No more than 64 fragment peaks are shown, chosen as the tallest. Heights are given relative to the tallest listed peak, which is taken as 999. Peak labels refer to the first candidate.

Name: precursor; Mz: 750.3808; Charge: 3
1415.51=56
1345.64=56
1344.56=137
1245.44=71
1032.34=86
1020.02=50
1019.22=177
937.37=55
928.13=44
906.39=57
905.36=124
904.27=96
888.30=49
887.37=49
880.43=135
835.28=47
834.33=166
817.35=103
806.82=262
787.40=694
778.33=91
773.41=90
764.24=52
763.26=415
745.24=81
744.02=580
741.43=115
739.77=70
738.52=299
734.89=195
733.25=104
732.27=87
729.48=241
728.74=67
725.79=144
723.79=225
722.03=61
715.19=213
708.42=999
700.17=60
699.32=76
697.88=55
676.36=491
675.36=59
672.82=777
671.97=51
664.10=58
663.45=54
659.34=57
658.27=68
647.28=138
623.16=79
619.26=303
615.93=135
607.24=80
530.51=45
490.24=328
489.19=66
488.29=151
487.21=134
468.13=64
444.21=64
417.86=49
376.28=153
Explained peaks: 376.28 = y1, 490.24 = y2, 619.26 = y3, 676.36 = y4, 763.26 = y5, 834.33 = y6, 417.86 = y6++, 905.36 = y7, 615.93 = y10++, 904.27 = b7, 1245.44 = b10, 623.16 = b10++, 1344.56 = b11, 672.82 = b11++, 1415.51 = b12, 708.42 = b12++, 744.02 = b13++, 787.40 = b14++, 880.43 = b16++, 937.37 = b17++, 658.27 = y4-H2O, 817.35 = y6-NH3, 888.30 = y7-NH3, 728.74 = y12-H2O++, 699.32 = b12-H2O++, 734.89 = b13-H2O++, 778.33 = b14-H2O++, 806.82 = b15-H2O++, 607.24 = y10-NH3++ or y10-H2O++, 764.24 = y5 iso1, 835.28 = y6 iso1, 906.39 = y7 iso1
Assignment: [TMT6plex]-VSTNGSEDPEVAASGENK[TMT6plex]
Match confidence: confident, 99%
Mods: a TMT 6/10/11-plex tag on the N-terminus and a TMT 6/10/11-plex tag on K18
Elemental formula: C87[13C]8H155N23[15N]2O37
Mass error: -0.8 ppm
Cleavages seen: 10 of 17
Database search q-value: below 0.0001
Species: Mus musculus
Order not shown by the fragments: V1-E7, P9-E10

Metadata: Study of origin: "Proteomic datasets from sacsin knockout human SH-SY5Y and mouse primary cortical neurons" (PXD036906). The specimen is from Mus musculus. Proteolytic enzyme: trypsin. Ion dissociation was performed by CID. Fragment m/z values are accurate only to about 0.5.